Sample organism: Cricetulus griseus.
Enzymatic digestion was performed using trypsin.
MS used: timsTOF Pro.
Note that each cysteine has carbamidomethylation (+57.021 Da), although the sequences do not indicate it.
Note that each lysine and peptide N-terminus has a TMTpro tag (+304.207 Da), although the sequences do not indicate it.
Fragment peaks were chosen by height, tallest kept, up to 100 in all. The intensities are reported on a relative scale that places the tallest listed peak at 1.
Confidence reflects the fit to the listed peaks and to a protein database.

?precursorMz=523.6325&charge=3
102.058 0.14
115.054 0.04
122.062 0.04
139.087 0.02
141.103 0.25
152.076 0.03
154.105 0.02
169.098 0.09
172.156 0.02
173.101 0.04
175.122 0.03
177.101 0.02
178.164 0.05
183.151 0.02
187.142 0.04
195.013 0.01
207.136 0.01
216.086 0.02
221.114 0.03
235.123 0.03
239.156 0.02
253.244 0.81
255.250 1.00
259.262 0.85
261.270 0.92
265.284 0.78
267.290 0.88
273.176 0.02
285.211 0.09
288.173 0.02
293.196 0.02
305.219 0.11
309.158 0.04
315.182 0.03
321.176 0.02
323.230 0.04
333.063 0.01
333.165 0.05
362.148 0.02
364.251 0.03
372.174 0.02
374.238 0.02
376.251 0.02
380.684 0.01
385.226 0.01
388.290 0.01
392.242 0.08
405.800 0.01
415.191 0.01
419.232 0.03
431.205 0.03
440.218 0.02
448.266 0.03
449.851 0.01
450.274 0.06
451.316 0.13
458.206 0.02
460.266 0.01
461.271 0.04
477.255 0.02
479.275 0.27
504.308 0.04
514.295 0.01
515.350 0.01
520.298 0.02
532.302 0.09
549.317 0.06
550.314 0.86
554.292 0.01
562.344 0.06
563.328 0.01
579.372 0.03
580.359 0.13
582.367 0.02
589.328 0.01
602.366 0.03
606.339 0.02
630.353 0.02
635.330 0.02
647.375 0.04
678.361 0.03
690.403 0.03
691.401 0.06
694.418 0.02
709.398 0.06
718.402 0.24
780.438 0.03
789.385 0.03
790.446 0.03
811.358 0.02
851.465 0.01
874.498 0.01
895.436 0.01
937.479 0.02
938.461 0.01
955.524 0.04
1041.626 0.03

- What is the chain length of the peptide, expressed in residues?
  10 residues.

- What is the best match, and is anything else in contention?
  SSAPAAAEEK, 0.99

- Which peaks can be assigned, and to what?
  550.314 → b3
479.275 → b2
718.402 → b5
451.316 → y1
580.359 → y2
532.302 → b3-H2O
392.242 → b1
562.344 → y2-H2O
691.401 → y3-H2O
709.398 → y3
461.271 → b2-H2O
647.375 → b4
364.251 → a1
690.403 → a5
780.438 → y4
851.465 → y5
563.328 → y2-NH3
589.328 → y9²⁺

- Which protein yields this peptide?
  Large ribosomal subunit protein P2 (Rplp2, G3I3H2), residues 85 to 94.

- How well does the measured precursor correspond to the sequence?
  The mass error is +3.4 ppm, as the calculated m/z is 523.6307.